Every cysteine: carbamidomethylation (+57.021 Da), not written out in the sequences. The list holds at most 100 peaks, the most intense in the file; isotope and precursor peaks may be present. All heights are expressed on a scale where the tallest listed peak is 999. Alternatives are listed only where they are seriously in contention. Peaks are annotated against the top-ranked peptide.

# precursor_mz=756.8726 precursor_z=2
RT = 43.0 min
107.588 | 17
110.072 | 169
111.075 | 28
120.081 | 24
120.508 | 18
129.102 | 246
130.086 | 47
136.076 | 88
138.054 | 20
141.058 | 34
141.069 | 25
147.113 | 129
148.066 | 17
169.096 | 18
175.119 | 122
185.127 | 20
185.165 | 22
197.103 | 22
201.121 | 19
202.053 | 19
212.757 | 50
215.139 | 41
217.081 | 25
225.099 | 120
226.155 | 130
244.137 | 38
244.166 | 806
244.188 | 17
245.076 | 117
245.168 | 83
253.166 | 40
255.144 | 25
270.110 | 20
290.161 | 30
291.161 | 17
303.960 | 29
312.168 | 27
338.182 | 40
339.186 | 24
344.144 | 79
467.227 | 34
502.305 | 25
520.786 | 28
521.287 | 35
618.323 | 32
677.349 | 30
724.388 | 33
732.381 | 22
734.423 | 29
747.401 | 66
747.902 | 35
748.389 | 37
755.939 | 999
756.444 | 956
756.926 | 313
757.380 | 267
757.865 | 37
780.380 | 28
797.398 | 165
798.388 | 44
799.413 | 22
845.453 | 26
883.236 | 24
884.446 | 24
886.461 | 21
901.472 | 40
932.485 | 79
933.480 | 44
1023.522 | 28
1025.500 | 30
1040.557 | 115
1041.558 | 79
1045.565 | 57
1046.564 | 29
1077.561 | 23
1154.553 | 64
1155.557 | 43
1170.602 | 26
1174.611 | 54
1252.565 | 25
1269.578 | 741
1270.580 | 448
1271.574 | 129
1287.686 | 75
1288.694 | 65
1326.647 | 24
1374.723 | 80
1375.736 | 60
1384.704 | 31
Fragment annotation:
* 147.113 = y1
* 244.166 = y2
* 1040.557 = y9
* 520.786 = y9^2
* 245.076 = b2
* 344.144 = b3
* 1154.553 = b10
* 1269.578 = b11
* 129.102 = y1-H2O
* 130.086 = y1-NH3
* 226.155 = y2-H2O
* 217.081 = a2
* 201.121 = int IS
* 245.168 = y2+i
* 521.287 = y9^2+i
* 1041.558 = y9+i
* 1155.557 = b10+i
* 1270.580 = b11+i
* 1271.574 = b11+2i
Best match: DEVEPPRISMDPK (prob. 99%)
Modified residues: none; Formula: C64H105N17O23S; Mass error: +1.1 ppm; Explained intensity: 39%; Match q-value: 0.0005; Source protein: Titin (Ttn, A2ASS6); Position in protein: 24325-24337; Protein's organism: Mus musculus; Neutral mass: 1511.731 Da
Probably co-isolated: HSLELSNLTVQDR (2+), giving y1 175.119, b2 225.099, b3 338.182, b4 467.227, y5 618.323, y7 845.453, y8 932.485, y9 1045.565, y10 1174.611, y11 1287.686, y12 1374.723

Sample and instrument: The origin of the sample is Mus musculus. The sample was digested using trypsin. Instrument: Q Exactive HF, HCD.